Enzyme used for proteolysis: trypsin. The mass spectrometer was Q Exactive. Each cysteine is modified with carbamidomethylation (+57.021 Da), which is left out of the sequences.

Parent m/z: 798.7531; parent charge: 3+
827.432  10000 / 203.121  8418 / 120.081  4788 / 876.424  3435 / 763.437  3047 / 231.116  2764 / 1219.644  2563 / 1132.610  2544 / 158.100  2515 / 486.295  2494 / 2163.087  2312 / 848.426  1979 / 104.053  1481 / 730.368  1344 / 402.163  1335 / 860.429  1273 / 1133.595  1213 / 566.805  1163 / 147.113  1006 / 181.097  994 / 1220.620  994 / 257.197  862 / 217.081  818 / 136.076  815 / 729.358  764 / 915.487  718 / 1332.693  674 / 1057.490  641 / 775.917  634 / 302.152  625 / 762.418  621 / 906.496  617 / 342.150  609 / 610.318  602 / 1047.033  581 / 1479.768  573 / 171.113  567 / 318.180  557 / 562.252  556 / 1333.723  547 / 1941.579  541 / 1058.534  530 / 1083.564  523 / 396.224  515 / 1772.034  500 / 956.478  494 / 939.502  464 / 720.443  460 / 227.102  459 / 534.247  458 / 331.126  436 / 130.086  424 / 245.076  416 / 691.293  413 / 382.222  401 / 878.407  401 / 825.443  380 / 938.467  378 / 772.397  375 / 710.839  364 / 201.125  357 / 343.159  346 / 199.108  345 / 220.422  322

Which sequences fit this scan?
MVATNDIVAFLSPEGEKLQFGK (0.99)

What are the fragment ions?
{"a2": 203.121, "imm(F)": 120.081, "b2": 231.116, "y11": 1219.644, "y10": 1132.610, "imm(M)": 104.053, "ATND internal": 402.163, "y10^2": 566.805, "y1": 147.113, "y12": 1332.693, "y14^2": 775.917, "b3": 302.152, "y8": 906.496, "y11^2": 610.318, "y19^2": 1047.033, "y13": 1479.768, "VAF internal": 318.180, "y17^2": 939.502, "y6": 720.443, "TND internal": 331.126, "y1-NH3": 130.086, "y15^2": 825.443, "NDI internal": 343.159}

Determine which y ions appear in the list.
y1, y6, y8, y10, y11, y12, y13, y14, y15, y17 and y19.

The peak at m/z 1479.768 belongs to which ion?
The ion at m/z 1479.768 is y13, corresponding to the last 13 residues (FLSPEGEKLQFGK), charge 1+.

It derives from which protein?
Dynein heavy chain at 16F (Dhc16F, Q9VWZ3), residues 1185 to 1206.

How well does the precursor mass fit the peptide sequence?
theoretical_mz=798.7506; error=+3.1 ppm.